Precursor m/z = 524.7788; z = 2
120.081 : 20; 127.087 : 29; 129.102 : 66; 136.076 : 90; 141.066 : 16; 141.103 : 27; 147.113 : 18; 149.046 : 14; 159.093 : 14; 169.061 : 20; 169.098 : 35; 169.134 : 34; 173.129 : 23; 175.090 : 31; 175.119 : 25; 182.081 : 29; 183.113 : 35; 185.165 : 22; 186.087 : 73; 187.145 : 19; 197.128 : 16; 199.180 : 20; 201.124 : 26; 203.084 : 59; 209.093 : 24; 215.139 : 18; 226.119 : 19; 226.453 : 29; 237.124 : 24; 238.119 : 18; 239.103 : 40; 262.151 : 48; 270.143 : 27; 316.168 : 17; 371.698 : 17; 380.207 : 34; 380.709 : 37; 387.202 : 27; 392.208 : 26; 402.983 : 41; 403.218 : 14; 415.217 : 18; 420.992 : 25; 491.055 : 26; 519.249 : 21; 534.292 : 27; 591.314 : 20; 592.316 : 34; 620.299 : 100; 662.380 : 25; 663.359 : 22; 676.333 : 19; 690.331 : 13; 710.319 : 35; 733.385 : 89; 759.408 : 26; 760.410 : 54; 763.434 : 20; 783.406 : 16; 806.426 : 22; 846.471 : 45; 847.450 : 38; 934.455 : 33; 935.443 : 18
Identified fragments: 175.119 is y1, 262.151 is y2, 519.249 is y5, 620.299 is y6, 733.385 is y7, 846.471 is y8, 203.084 is b2, 316.168 is b3, 175.090 is a2, 415.217 is int LTAE
Peptide call: AMILTAEGSR [almost certain, 98%]
Modified residues: none | Elemental formula: C43H77N13O15S | Monoisotopic mass: 1047.5383 Da | Precursor error: +4.5 ppm | Intensity explained: 23% | Bonds covered: 6 of 9 | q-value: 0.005 | Neutral mass: 1047.543 Da | Stretches of unproven order: A1-M2, A6-G8

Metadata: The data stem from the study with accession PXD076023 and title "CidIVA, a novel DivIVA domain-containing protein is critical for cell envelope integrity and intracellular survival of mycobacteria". Conditions of this sample: organism: Mycobacterium smegmatis; material: cell lysate immunoprecipitate; treatment: anti-FLAG pull-down; time: 12 h growth. The protein sample was treated with trypsin for digestion. Acquisition: HCD on orbitrap.